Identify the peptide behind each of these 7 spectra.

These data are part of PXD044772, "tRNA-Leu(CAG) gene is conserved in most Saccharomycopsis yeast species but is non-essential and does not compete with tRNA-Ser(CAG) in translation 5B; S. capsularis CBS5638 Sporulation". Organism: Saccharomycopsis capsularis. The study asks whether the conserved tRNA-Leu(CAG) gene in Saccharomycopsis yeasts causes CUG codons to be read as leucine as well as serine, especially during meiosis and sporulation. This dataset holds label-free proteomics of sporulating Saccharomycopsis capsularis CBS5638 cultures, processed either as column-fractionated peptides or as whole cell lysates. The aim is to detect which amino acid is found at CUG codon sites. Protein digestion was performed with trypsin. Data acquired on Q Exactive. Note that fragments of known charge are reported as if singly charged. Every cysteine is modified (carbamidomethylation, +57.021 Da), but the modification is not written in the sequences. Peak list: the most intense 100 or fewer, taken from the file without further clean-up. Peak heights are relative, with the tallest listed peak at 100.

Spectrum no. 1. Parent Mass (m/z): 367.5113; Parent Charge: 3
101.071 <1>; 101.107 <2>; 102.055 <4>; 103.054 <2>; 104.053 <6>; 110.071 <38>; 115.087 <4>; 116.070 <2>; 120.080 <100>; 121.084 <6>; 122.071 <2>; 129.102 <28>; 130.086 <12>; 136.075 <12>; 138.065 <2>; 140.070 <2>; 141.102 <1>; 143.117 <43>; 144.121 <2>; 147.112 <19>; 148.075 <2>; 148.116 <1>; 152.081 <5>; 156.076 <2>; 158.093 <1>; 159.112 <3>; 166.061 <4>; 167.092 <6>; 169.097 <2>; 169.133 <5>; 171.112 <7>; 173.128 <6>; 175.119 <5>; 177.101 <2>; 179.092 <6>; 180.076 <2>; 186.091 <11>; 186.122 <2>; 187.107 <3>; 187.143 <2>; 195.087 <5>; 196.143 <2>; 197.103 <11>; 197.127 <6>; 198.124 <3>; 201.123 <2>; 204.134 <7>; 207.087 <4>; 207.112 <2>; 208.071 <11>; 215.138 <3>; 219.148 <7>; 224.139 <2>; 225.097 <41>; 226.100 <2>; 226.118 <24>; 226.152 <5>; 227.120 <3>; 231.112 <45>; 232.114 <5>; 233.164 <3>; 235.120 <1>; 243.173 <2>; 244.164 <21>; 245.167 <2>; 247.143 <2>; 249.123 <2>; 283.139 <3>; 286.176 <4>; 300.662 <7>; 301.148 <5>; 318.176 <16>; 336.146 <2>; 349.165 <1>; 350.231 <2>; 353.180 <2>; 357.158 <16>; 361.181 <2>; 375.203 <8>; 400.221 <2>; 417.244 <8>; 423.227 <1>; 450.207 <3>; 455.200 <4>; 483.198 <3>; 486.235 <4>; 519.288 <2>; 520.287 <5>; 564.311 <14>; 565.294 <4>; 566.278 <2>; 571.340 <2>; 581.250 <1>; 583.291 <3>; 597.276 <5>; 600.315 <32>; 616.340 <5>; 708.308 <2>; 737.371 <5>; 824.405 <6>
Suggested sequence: EFSHPQMPK
Certainty: 0.99
Lower-ranked matches: nothing close
Formula: C49H73N13O14S | Calculated mass: 1099.5121 Da | Bonds covered: 7 of 8 | Order taken from the database: P5-Q6
Assigned peaks:
101.07	imm Q
101.11	imm K
102.06	a1
104.05	imm M
110.07	imm H
120.08	imm F
121.08	imm F 13C
129.10	y1-H2O
130.09	y1-NH3
147.11	y1
148.12	y1 13C
226.15	y2-H2O
244.16	y2
245.17	y2 13C
249.12	a2
300.66	y5++
357.16	internal PQM
375.20	y3
450.21	internal SHPQ
483.20	b4-H2O
486.24	y8++
583.29	y5-NH3
600.32	y5
708.31	b6-H2O
737.37	y6
824.41	y7

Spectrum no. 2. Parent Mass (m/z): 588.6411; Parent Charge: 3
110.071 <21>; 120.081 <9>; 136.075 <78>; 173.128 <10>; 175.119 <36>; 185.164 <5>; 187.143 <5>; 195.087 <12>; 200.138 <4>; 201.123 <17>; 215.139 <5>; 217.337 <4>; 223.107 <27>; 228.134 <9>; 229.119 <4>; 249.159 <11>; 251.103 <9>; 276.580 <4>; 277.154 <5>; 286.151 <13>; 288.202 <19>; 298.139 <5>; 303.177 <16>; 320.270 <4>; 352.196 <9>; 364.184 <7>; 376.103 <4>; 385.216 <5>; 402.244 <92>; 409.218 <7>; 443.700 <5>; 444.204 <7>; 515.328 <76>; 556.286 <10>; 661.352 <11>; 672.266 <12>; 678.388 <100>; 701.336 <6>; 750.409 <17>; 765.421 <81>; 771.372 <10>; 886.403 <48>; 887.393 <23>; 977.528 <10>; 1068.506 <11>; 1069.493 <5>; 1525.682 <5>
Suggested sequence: ITHGFSGADLSYIVQR
Certainty: 0.99
Lower-ranked matches: nothing close
Formula: C79H122N22O24 | Calculated mass: 1762.9002 Da | Bonds covered: 12 of 15 | Order taken from the database: I1-T2, S6-A8
Assigned peaks:
110.07	imm H
120.08	imm F
136.08	imm Y
173.13	internal LS-CO
175.12	y1
187.14	a2
195.09	internal HG
200.14	internal VQ-CO
201.12	internal LS
215.14	b2
223.11	internal SY-CO
228.13	internal VQ
229.12	internal DL
249.16	internal YI-CO
251.10	internal SY
277.15	internal YI
286.15	y2-NH3
303.18	y2
352.20	b3
364.18	internal LSY
385.22	y3-NH3
402.24	y3
409.22	b4
443.70	b9++
515.33	y4
556.29	b5
678.39	y5
765.42	y6
771.37	b8
886.40	b9
1068.51	b11-H2O

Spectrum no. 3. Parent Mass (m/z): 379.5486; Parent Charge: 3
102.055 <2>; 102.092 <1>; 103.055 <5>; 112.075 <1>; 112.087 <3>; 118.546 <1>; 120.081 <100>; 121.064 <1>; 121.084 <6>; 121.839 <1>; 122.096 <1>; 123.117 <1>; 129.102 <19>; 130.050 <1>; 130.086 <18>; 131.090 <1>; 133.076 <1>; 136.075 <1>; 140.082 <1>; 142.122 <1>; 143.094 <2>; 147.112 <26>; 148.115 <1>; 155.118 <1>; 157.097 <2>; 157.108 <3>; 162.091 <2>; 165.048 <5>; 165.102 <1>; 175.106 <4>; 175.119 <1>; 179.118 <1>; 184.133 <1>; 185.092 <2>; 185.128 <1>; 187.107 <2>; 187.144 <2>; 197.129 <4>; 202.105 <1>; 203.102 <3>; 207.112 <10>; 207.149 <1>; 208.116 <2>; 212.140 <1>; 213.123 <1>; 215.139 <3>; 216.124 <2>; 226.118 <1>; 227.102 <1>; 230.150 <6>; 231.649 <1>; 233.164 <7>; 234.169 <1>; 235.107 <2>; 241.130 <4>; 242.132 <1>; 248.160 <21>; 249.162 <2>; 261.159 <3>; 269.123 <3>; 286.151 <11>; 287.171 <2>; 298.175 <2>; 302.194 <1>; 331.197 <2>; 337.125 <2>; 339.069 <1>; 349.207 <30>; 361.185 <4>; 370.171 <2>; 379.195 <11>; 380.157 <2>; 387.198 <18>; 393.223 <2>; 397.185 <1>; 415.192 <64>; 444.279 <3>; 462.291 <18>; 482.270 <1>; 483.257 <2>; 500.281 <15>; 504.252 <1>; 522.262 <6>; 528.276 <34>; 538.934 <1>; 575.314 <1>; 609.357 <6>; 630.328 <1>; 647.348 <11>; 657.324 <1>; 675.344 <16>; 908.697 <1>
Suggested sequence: REELFITTK
Certainty: 0.99
Lower-ranked matches: nothing close
Formula: C51H85N13O16 | Calculated mass: 1135.6237 Da | Bonds covered: 7 of 8 | Order taken from the database: R1-E2
Assigned peaks:
102.06	imm E
112.09	imm R-NH3
120.08	imm F
121.08	imm F 13C
129.10	y1-H2O
130.09	y1-NH3
131.09	y1-NH3 13C
147.11	y1
148.12	y1 13C
175.11	y3++
185.09	internal TT-H2O
187.14	internal IT-CO
197.13	internal IT-H2O
203.10	internal TT
215.14	internal IT
230.15	y2-H2O
231.65	y4++
233.16	internal LF-CO
234.17	internal LF-CO 13C
248.16	y2
249.16	y2 13C
261.16	internal LF
269.12	b2-NH3
286.15	b2
331.20	y3-H2O
349.21	y3
387.20	a3
397.19	b3-H2O
415.19	b3
444.28	y4-H2O
462.29	y4
500.28	a4
528.28	b4
609.36	y5
647.35	a5
675.34	b5

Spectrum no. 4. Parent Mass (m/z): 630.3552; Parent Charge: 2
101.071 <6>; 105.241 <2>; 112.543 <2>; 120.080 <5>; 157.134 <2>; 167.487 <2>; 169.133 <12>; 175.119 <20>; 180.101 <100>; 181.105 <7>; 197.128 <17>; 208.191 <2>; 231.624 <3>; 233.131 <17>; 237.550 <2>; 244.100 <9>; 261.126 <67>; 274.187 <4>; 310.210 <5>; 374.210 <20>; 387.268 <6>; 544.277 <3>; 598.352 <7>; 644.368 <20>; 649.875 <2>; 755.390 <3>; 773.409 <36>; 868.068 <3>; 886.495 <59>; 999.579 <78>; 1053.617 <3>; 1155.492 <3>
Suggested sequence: IM(ox)ILEQELVR
Certainty: 0.99
Lower-ranked matches: nothing close
Formula: C55H98N14O17S | Calculated mass: 1258.6955 Da | Bonds covered: 7 of 9 | Order taken from the database: I1-M2, Q6-E7
Assigned peaks:
101.07	imm Q
175.12	y1
197.13	b2-CH4SO
233.13	a2
261.13	b2
274.19	y2
310.21	b3-CH4SO
374.21	b3
387.27	y3
598.35	precursor-CH4SO++
644.37	y5
773.41	y6
886.50	y7
999.58	y8

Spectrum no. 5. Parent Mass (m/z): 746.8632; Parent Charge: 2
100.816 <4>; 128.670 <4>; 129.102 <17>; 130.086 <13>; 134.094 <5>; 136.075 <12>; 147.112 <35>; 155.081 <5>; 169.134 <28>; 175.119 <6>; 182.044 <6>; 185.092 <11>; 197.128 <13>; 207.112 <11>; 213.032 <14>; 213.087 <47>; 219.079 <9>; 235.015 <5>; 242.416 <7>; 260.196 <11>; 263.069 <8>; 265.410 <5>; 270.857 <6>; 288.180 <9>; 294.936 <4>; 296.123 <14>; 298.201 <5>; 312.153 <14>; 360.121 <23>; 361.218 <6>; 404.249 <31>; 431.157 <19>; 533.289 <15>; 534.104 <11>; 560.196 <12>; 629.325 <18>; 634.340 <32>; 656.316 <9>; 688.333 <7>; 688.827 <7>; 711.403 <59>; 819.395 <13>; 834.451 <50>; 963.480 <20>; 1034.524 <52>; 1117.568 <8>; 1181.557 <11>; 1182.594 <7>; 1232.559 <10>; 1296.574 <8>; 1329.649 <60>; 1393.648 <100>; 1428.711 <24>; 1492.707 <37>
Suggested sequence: VPDM(ox)AESITEGSLK
Certainty: 0.99
Lower-ranked matches: nothing close
Formula: C62H105N15O25S | Calculated mass: 1491.7127 Da | Bonds covered: 11 of 13 | Order taken from the database: S7-I8, G11-S12
Assigned peaks:
129.10	y1-H2O
130.09	y1-NH3
147.11	y1
169.13	a2
185.09	internal PD-CO
197.13	b2
213.09	internal PD
219.08	internal M(ox)A
260.20	y2
263.07	internal DM(ox)
312.15	b3
360.12	internal PDM(ox)
404.25	y4
431.16	internal PDM(ox)A
533.29	y5
560.20	internal PDM(ox)AE
634.34	y6
688.33	y13-H2O++
834.45	y8
963.48	y9
1034.52	y10
1117.57	y11-CH4SO
1181.56	y11
1296.57	y12
1329.65	y13-CH4SO
1393.65	y13
1492.71	precursor

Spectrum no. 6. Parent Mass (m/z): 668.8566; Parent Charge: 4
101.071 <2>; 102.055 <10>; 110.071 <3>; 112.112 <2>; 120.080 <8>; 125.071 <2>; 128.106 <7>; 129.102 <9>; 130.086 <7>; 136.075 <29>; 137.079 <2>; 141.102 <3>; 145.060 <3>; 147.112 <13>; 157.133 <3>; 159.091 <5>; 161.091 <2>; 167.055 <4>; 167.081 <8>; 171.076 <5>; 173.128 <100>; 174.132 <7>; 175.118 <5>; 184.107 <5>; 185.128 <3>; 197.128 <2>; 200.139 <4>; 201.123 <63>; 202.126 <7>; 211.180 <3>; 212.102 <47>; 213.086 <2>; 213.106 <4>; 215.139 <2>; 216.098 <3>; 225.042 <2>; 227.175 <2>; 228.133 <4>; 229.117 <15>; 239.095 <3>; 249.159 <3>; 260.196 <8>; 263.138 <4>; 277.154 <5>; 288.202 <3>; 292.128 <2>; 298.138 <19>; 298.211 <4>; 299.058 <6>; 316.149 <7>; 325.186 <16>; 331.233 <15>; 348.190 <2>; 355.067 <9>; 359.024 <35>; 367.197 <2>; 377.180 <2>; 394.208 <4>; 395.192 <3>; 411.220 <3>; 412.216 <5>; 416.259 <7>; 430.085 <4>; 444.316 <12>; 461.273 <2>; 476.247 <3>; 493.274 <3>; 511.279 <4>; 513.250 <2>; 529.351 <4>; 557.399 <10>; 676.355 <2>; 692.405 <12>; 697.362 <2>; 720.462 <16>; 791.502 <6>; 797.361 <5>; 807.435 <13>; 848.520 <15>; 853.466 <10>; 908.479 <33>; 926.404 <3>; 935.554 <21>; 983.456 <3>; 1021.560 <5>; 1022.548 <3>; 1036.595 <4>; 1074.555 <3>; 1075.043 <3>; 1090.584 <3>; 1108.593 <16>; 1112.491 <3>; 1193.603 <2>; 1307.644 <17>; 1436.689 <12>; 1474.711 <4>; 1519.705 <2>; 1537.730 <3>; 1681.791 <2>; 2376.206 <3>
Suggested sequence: SIPNLSVWRPADGNETSAAYLVALK
Certainty: 0.90
Lower-ranked matches: nothing close
Formula: C120H190N32O37 | Calculated mass: 2671.3970 Da | Bonds covered: 10 of 24 | Order taken from the database: S1-I2, P3-N4, S6-G13, N14-E15, A18-V22
Assigned peaks:
102.06	imm E
129.10	y1-H2O
130.09	y1-NH3
136.08	imm Y
137.08	imm Y 13C
147.11	y1
159.09	imm W
173.13	a2
174.13	a2 13C
201.12	b2
202.13	b2 13C
260.20	y2
325.19	internal IPN
331.23	y3
348.19	internal AYL
394.21	b4-H2O
395.19	b4-NH3
412.22	b4
511.28	internal WRPA
697.36	b13++
848.52	y8
935.55	y9
1036.60	y10
1074.56	y20++

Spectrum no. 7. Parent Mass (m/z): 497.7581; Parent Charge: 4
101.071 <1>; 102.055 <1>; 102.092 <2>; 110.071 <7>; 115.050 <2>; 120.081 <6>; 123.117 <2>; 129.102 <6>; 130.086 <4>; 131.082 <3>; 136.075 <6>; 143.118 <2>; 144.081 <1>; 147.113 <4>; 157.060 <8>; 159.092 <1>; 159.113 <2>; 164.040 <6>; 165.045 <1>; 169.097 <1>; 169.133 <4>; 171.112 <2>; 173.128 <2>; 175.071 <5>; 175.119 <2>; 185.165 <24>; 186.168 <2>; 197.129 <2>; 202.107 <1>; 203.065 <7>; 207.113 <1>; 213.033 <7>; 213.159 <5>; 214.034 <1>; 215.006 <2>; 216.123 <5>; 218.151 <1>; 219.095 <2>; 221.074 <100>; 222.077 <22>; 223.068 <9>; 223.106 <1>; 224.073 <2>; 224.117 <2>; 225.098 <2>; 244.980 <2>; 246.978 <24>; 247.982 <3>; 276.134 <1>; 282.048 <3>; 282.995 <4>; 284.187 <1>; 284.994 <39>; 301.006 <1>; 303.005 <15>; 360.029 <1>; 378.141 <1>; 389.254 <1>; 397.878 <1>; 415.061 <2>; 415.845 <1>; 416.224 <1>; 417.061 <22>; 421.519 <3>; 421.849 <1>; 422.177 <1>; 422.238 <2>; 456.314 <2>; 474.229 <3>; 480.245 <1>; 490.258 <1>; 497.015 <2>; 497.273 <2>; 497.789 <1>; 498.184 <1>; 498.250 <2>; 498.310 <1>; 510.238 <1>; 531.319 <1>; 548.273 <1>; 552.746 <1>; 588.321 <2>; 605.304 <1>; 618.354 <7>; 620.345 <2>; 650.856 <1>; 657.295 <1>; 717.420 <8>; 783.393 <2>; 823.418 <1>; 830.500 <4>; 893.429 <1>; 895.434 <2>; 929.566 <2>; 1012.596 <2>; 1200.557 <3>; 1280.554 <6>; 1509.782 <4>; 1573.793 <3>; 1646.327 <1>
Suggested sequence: LVSDGTDSHM(ox)VLVSLRDK
Certainty: 0.90
Lower-ranked matches: nothing close
Formula: C83H142N24O30S | Calculated mass: 1987.0044 Da | Bonds covered: 9 of 17 | Order taken from the database: L1-V2, S3-D4, G5-D7, S8-M10, L15-D17
Assigned peaks:
110.07	imm H
129.10	y1-H2O
130.09	y1-NH3
147.11	y1
185.17	a2
186.17	a2 13C
213.16	b2
531.32	y4
618.35	y5
650.86	y11++
717.42	y6
830.50	y7
929.57	y8
1573.79	y14